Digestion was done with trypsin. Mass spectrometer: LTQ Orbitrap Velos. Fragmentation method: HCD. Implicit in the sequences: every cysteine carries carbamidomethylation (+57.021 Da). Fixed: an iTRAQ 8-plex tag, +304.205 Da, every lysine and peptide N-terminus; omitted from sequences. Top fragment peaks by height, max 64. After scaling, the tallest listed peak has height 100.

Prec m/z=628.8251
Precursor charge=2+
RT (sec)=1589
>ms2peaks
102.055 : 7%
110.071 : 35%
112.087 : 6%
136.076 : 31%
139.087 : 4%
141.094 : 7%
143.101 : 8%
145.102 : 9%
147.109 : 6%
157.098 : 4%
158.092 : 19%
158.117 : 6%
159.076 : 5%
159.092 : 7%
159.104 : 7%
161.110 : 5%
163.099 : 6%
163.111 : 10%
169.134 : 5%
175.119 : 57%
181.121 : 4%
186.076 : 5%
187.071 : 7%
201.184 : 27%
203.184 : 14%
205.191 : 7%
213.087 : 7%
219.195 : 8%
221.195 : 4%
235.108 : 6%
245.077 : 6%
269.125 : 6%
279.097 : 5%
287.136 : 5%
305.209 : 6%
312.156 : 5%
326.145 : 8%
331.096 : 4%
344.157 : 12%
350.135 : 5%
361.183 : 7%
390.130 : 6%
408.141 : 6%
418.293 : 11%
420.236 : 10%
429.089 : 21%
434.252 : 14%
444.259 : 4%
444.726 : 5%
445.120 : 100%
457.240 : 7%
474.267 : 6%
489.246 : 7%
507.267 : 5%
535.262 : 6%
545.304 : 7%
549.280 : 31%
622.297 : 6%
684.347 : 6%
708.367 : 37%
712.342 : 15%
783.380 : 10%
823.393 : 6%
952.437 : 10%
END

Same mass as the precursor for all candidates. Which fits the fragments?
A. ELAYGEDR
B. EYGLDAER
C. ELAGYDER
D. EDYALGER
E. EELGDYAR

D fits best. b and y ions that find a matching peak: 3 for A, 3 for B, 3 for C, 10 for D and 3 for E.

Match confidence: 0.99
Peaks accounted for: 102.055 (Imm-E), 112.087 (Imm-R-NH3), 136.076 (Imm-Y), 158.092 (y1-NH3), 175.119 (y1), 287.136 (y2-NH3), 305.209 (cleaved tag), 344.157 (y3-NH3), 350.135 (DYA internal), 361.183 (y3), 434.252 (b1), 457.240 (y4-NH3), 474.267 (y4), 545.304 (y5), 549.280 (b2), 684.347 (a3), 708.367 (y6), 712.342 (b3), 783.380 (b4), 823.393 (y7)